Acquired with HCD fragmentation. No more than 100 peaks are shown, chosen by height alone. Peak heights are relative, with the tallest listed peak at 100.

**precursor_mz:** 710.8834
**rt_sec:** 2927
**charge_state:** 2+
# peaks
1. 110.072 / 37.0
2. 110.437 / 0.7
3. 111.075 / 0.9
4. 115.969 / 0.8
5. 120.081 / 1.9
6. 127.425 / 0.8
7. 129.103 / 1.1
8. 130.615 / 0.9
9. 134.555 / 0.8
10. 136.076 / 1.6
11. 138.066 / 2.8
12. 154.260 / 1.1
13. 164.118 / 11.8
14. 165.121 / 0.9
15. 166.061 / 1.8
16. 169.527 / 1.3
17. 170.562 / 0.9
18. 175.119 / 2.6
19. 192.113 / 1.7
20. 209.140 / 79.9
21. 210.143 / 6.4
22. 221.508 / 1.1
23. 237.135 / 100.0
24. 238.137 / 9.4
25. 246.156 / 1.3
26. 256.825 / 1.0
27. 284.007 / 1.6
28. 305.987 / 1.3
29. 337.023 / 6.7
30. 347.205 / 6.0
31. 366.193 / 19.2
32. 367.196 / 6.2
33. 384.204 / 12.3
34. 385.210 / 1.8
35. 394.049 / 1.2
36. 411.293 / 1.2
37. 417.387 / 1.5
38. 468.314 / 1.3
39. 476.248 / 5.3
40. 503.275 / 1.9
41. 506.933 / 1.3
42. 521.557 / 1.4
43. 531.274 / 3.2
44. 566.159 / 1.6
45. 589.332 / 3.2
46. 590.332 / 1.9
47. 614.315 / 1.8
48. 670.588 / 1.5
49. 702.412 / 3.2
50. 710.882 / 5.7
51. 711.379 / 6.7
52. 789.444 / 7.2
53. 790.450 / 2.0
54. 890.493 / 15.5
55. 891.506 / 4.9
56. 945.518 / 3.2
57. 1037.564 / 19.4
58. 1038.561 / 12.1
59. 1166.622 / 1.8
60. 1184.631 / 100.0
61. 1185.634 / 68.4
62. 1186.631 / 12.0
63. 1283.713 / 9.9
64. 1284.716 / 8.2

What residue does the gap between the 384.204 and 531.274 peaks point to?
With a residue mass of 147.068, phenylalanine (F) matches the gap of 147.070.

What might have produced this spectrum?
HVFFTSLLETAR
ID confidence: confident, 99%

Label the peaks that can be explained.
b2 at 237.135 | y10 at 1184.631 | a2 at 209.140 | y10 isotope at 1185.634 | imm(H) at 110.072 | y9 at 1037.564 | b3-H2O at 366.193 | y8 at 890.493 | b3 at 384.204 | y9 isotope at 1038.561 | y10 2nd isotope at 1186.631 | y11 at 1283.713 | b2 isotope at 238.137 | y11 isotope at 1284.716 | y7 at 789.444 | p^2+ isotope at 711.379 | a2 isotope at 210.143 | b3-H2O isotope at 367.196 | y3 at 347.205 | p^2+ at 710.882 | y4 at 476.248 | b8 at 945.518 | b4 at 531.274 | y5 at 589.332 | y6 at 702.412 | y1 at 175.119 | y7 isotope at 790.450 | y5 isotope at 590.332 | imm(F) at 120.081 | a4 at 503.275 | y10-H2O at 1166.622 | b3 isotope at 385.210 | b5-H2O at 614.315 | y2 at 246.156 | imm(H) isotope at 111.075

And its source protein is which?
Exocyst complex component 8 (EXOC8, Q8IYI6), residues 461 to 472.

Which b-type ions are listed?
b2, b3, b4 and b8.

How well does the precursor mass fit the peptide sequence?
Computed m/z 710.8828, giving +0.8 ppm error.

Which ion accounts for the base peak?
Peak at m/z 237.135, assigned b2: the first 2 residues (HV), charge 1+.